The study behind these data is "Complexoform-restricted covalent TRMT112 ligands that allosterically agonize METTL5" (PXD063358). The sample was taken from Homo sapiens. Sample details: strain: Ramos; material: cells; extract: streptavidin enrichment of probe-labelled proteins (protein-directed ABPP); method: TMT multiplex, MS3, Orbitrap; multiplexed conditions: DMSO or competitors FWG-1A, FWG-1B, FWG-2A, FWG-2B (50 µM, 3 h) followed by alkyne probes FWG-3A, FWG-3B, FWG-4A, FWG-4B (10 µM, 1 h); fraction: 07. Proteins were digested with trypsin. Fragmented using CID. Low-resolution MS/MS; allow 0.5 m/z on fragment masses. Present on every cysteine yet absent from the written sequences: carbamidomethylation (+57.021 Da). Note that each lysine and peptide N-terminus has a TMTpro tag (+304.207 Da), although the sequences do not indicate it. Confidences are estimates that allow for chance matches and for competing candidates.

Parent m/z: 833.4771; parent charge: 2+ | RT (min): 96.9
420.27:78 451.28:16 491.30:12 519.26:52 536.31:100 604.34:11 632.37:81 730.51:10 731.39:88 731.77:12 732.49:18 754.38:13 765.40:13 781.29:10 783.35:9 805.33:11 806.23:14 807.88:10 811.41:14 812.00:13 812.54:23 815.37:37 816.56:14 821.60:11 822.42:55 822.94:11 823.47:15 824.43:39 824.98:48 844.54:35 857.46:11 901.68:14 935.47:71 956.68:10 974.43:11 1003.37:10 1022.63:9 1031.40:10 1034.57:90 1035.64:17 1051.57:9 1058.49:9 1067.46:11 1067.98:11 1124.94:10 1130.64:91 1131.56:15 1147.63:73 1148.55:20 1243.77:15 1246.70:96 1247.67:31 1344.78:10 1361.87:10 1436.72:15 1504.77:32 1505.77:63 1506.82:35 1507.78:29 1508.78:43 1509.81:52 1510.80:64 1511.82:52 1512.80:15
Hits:
1) DVIVIGNDITFR: 99%
Elemental formula: C69[13C]7H125N17[15N]2O22; Calculated mass: 1664.9422 Da; Mass error: -1.5 ppm; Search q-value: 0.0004; Protein: Acetyl-CoA carboxylase 2 (ACACB, O00763); Protein positions: 1787-1798; Protein's organism: Homo sapiens; Precursor neutral mass: 1664.940 Da
Fragment annotation:
b1 420.27
a2 491.30
b2 519.26
y4 536.31
a3 604.34
b3 632.37
b4 731.39
y6 765.40
y7-NH3 805.33
y7 822.42
parent-H2O++ 824.43
b5 844.54
b6 901.68
y8 935.47
y9 1034.57
y9 isotope 1035.64
b8 1130.64
b8 isotope 1131.56
y10 1147.63
y10 isotope 1148.55
b9 1243.77
y11 1246.70
y11 isotope 1247.67
b10 1344.78